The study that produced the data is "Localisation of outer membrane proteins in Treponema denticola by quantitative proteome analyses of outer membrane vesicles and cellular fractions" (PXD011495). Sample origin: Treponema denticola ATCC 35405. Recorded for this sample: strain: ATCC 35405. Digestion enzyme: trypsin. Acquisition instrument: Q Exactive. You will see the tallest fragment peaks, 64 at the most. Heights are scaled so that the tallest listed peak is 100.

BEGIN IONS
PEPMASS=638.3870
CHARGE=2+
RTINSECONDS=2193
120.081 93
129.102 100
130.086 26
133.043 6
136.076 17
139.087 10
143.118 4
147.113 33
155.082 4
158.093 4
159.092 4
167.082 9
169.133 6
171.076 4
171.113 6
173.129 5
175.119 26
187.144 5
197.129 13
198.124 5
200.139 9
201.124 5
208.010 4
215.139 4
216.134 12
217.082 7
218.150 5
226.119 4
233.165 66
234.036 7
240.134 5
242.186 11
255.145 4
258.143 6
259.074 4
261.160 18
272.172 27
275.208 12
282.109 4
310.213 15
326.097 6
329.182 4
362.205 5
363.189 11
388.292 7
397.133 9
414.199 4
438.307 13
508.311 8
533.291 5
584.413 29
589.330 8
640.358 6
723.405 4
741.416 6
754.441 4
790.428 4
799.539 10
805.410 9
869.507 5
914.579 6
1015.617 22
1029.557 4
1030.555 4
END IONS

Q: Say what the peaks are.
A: y1 +K 147.113 | y2 +K 275.208 | y3 +L 388.292 | y5 +PV 584.413 | y7 +SK 799.539 | y9 +TD 1015.617 | y9^2 508.311 | b2 +FL 261.160 | b3 +T 362.205 | y1-H2O 129.102 | y1-NH3 130.086 | a2 233.165 | internal PV-CO 169.133 | internal LT-CO 187.144 | internal PV 197.129 | internal SK-H2O 198.124 | internal LT 215.139 | internal SK 216.134 | internal TD 217.082 | internal LK 242.186 | internal PVL 310.213 | internal KPVL 438.307 | imm. F 120.081

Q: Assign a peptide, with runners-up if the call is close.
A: FLTDSKPVLKK
Assignment confidence: 99%
Lower-ranked matches: none